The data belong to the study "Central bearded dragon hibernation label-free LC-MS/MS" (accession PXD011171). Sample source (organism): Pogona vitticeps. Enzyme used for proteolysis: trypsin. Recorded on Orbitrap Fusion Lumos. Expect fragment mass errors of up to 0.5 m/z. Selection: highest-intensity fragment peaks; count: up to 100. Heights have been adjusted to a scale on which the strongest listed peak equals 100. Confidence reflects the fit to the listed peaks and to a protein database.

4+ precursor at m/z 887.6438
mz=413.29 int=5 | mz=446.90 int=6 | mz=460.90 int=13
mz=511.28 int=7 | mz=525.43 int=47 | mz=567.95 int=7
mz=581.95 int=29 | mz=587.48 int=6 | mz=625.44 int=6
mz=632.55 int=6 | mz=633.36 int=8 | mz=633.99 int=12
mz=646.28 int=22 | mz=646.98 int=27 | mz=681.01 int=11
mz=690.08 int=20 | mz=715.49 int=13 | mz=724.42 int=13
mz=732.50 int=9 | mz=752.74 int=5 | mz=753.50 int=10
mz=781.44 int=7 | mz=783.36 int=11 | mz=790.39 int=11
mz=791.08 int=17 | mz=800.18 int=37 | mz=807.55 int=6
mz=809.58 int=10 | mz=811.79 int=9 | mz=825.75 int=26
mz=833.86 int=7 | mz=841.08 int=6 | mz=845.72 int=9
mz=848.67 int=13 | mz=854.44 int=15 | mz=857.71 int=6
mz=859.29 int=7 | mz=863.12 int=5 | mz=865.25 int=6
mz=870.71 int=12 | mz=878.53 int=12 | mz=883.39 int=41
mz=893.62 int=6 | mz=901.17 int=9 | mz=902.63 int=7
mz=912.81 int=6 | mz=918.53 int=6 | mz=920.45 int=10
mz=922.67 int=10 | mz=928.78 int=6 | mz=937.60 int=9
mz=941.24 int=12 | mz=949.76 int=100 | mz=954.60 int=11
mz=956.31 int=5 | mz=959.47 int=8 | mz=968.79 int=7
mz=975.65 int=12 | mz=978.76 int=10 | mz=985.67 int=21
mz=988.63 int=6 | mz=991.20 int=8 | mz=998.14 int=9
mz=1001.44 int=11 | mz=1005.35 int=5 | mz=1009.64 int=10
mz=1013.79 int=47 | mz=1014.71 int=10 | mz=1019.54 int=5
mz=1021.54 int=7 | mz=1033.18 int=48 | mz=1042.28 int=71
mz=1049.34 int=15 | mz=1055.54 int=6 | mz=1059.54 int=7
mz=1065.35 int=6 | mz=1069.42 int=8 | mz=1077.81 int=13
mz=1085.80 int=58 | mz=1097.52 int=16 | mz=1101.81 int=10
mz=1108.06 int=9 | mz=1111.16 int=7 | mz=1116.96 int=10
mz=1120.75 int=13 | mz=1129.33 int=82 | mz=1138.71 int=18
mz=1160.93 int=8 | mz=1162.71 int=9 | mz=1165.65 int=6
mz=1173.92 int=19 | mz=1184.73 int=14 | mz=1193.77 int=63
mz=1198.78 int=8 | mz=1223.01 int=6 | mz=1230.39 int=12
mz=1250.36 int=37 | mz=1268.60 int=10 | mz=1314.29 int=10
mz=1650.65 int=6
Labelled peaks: y4 (587.48), y12++ (800.18), y14++ (901.17), y18++ (1042.28), y20++ (1129.33), y21++ (1193.77), y22++ (1250.36), y22+++ (833.86), y24+++ (922.67), b8 (783.36), b9 (920.45), b9++ (460.90), b10 (1049.34), b10++ (525.43), b11++ (581.95), b12++ (646.28), b16++ (790.39), b17 (1650.65), b17++ (825.75), b24+++ (809.58), y3-H2O (413.29), y21-H2O++ (1184.73), b16-H2O++ (781.44), y10++ or b13++ (690.08), b27+++ or y15++ (949.76), b20++ or y7 (975.65), y17++ or y27+++ (1013.79), y19++ or b22++ (1085.80), precursor-H2O++++ (883.39)
Best hit: AEDHGDASHELESSGGAPSDYGQKFLC[+57.0215]DRQQR, 0.99
Mods: carbamidomethylation on C27
Calculated mass: 3546.5455 Da
Precursor mass error: +0.2 ppm
Explained intensity: 54%
Protein's organism: Pogona vitticeps